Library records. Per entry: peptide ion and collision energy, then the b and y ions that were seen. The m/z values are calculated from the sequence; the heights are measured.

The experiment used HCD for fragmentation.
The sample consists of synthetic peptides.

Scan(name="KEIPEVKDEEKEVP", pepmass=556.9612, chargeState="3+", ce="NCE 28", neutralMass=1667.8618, msms=[(116.071,100,"y1"),(215.139,12,"y2"),(258.145,4,"b2"),(371.229,23,"b3"),(468.282,1,"b4"),(470.261,3,"b8++"),(487.245,3,"y8++"),(534.782,2,"b9++"),(536.780,9,"y9++"),(597.324,12,"b5"),(599.304,7,"b10++"),(601.319,2,"y5"),(649.827,9,"y11++"),(663.351,9,"b11++"),(696.393,7,"b6"),(706.369,4,"y12++"),(727.872,24,"b12++"),(770.891,3,"y13++"),(777.406,63,"b13++"),(845.389,3,"y7"),(1197.600,1,"b10")])

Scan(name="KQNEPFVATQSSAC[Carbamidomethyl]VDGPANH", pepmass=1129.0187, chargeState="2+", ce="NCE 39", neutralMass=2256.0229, msms=[(156.077,90,"y1"),(257.161,15,"b2"),(270.120,48,"y2"),(371.204,13,"b3"),(438.210,42,"y4"),(495.231,100,"y5"),(500.246,30,"b4"),(597.299,5,"b5"),(610.258,31,"y6"),(709.326,10,"y7"),(744.367,7,"b6"),(843.436,16,"b7"),(869.357,10,"y8"),(914.473,5,"b8"),(940.394,10,"y9"),(1015.521,5,"b9"),(1027.426,5,"y10"),(1114.458,7,"y11"),(1343.564,5,"y13"),(1414.602,5,"y14")])

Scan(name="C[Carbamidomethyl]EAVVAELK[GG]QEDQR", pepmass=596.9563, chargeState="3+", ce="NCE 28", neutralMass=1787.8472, msms=[(175.119,11,"y1"),(290.081,56,"b2"),(303.178,72,"y2"),(338.156,1,"y5++"),(361.118,68,"b3"),(418.204,19,"y3"),(459.225,29,"y6++"),(460.186,38,"b4"),(515.767,28,"y7++"),(547.247,42,"y4"),(557.782,3,"b9++"),(559.254,26,"b5"),(580.289,9,"y8++"),(615.807,35,"y9++"),(630.292,12,"b6"),(665.341,48,"y10++"),(675.306,100,"y5"),(714.876,19,"y11++"),(743.846,2,"b12++"),(750.394,39,"y12++"),(759.334,19,"b7"),(814.916,6,"y13++"),(872.418,10,"b8"),(917.444,45,"y6"),(1030.528,17,"y7"),(1114.556,2,"b9"),(1159.570,10,"y8"),(1230.607,12,"y9"),(1329.676,2,"y10")])